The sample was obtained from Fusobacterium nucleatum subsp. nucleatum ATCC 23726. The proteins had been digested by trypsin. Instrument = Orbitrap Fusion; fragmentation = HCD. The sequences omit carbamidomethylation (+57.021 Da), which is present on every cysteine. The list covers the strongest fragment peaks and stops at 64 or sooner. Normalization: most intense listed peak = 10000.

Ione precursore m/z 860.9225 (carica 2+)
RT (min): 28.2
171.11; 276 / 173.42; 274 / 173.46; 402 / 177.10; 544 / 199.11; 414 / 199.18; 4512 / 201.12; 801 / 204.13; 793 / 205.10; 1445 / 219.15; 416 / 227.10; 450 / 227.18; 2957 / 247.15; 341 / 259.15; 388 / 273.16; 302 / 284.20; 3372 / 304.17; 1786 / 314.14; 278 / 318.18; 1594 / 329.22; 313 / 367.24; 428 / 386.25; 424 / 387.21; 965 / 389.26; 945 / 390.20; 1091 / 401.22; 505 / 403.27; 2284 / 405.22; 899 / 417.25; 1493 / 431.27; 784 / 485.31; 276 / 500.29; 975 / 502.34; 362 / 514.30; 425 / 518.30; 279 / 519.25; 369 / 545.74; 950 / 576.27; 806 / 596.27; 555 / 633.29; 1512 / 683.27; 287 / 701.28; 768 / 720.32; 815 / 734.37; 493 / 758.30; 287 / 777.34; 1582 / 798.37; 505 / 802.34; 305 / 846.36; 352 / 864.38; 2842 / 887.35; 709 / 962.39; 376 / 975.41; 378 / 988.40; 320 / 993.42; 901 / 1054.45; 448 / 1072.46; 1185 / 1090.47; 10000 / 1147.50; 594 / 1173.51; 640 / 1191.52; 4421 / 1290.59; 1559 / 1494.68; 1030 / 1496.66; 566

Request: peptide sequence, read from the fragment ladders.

At charge 2+, a precursor m/z of 860.9225 gives a neutral mass of 1719.830 Da.

y ions read from the C-terminal end; the starting point is water plus a proton (19.018):
y2 204.13: +185.11 = tentatively G + K, order unknown
y ion 390.20: +186.07 = tentatively W, or A + D, or E + G, order unknown
y ion 519.25: +129.05 = E
y ion 576.27: +57.02 = G
y ion 633.29: +57.02 = G
y ion 720.32: +87.03 = S
y ion 777.34: +57.02 = G
y ion 864.38: +87.04 = S
y ion 993.42: +129.04 = E
y ion 1090.47: +97.05 = P
y ion 1191.52: +101.05 = T
y ion 1290.59: +99.07 = V
y ion 1494.68: +204.09 = tentatively F + G, order unknown
Delta mass, final y ion to intact peptide (MH+): 226.16 = possibly L/I + L/I

The b series goes from the N-terminus, and its starting value is a proton (1.007):
b2 227.18: +226.17 = possibly L/I + L/I
b3 284.20: +57.02 = G
b4 431.27: +147.07 = F

The steps fix {226.17}GFVTPESGSGGE{186.07}{185.11}, where a mass stands for residues that they leave open.

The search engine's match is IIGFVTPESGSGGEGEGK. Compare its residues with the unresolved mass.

The gap of 226.17 is II, calculated 226.168.
The gap of 186.07 is GE, calculated 186.064.
The gap of 185.11 is GK, calculated 185.116.
Its calculated mass is 1719.832 Da, and the precursor gives 1719.830.

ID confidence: very strong
Assignments: 204.13 [y2] | 390.20 [y4] | 519.25 [y5] | 576.27 [y6] | 633.29 [y7] | 720.32 [y8] | 777.34 [y9] | 864.38 [y10] | 993.42 [y11] | 1090.47 [y12] | 545.74 [y12²⁺] | 1191.52 [y13] | 596.27 [y13²⁺] | 1290.59 [y14] | 1494.68 [y16] | 227.18 [b2] | 284.20 [b3] | 431.27 [b4] | 846.36 [y10-H2O] | 975.41 [y11-H2O] | 1072.46 [y12-H2O] | 1173.51 [y13-H2O] | 199.18 [a2] | 403.27 [a4] | 171.11 [internal-IG] | 177.10 [internal-GF-CO] | 199.11 [internal-TP] | 201.12 [internal-VT] | 205.10 [internal-GF] | 219.15 [internal-FV-CO] | 227.10 [internal-PE] | 247.15 [internal-FV] | 304.17 [internal-GFV] | 314.14 [internal-PES] | 318.18 [internal-IGF] | 405.22 [internal-GFVT] | 417.25 [internal-IGFV]